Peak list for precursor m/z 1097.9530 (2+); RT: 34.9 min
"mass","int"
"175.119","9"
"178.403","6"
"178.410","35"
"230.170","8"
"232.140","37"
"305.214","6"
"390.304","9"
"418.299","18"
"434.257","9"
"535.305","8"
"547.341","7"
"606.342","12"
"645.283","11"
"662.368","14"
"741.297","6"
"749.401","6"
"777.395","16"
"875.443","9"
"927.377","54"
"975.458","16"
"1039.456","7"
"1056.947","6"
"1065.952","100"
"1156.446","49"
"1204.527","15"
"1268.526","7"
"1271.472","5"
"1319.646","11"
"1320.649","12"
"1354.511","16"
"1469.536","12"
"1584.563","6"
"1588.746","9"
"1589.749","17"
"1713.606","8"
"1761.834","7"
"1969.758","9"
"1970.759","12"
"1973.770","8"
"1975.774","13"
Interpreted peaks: precursor-CH4SO++ (1065.95), y7 (927.38), y10 (1156.45), y2 (232.14), b1 (418.30), y12-CH4SO (1354.51), b4 (777.40), b6-CH4SO (975.46), b9-CH4SO (1204.53), b3 (662.37), y13-CH4SO (1469.54), a1 (390.30), y1 (175.12), y15-CH4SO (1713.61), b6 (1039.46), b9 (1268.53), b2 (547.34), y6 (741.30), tag ion (305.21), y14-CH4SO (1584.56), a4 (749.40), y11 (1271.47)
Best hit: [+304.2071]-IEDDM[+15.9949]DGGDWSFC[+57.0215]DGR
How sure: very strong
Mods: a TMTpro tag on the N-terminus, oxidation on M5 and carbamidomethylation on C13
Matched intensity: 68%
Bonds covered: 10 of 15
Organism: Homo sapiens
Order taken from the database: G7-D9, S11-D14
Another precursor seems to contribute: [+304.2071]-ETAPGDISPYTIPEEDR/2 at m/z 1097.55, with b2 (535.31), b3 (606.34), y5 (645.28), b6 (875.44), y11 (1319.65), y14 (1588.75)

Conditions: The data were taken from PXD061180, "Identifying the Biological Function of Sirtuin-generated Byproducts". Species: Homo sapiens. Conditions of this sample: strain: HCT116; material: cell lysate; extract: soluble fraction after 48-58 °C heat gradient; multiplexed treatments: water control, O-acetyl-ADP-ribose, ADP-ribose, nicotinamide, NAD, AMP (1 mM each). Digestion: trypsin. Instrument used: Orbitrap Fusion Lumos. Fragmentation used: HCD.